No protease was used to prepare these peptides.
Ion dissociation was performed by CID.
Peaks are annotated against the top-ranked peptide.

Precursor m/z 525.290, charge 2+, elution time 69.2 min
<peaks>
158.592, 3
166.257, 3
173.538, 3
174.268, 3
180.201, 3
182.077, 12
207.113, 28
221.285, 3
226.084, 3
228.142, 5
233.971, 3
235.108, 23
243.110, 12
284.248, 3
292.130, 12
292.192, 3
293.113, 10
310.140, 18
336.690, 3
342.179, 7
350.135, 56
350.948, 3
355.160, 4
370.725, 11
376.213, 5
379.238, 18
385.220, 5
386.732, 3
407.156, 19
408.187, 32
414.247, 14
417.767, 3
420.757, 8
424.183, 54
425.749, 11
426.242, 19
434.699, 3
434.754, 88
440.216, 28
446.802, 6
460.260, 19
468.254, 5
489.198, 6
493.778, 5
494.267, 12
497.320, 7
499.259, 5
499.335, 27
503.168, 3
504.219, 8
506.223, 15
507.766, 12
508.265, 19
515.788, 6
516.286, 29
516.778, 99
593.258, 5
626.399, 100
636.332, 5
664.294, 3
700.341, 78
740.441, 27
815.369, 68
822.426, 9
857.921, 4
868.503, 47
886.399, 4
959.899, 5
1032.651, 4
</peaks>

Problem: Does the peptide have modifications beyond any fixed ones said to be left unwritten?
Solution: No, there is none to report.

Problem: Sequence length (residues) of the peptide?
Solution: 9 residues in total.

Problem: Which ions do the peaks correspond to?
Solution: y2 +QY 310.140, y3 +N 424.183, y5 +IV 636.332, y7 +VS 822.426, b2 +AR 228.142, b4 +VS 414.247, b6 +IV 626.399, b7 +N 740.441, b7++ 370.725, b8 +Q 868.503, b8++ 434.754, y2-H2O 292.130, y2-NH3 293.113, y3-NH3 407.156, y4-NH3 506.223, b8-H2O++ 425.749, b8-NH3++ 426.242, prec-H2O++ 516.286, prec-NH3++ 516.778, int NQ 243.110, int VNQ 342.179

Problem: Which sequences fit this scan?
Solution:
1. ARVSIVNQY, 99%
Probable co-eluting peptide: YADPVNAHY, 2+, precursor 525.24. Ions: b2 235.108, b3 350.135, y4 504.219, y6 700.341, y7 815.369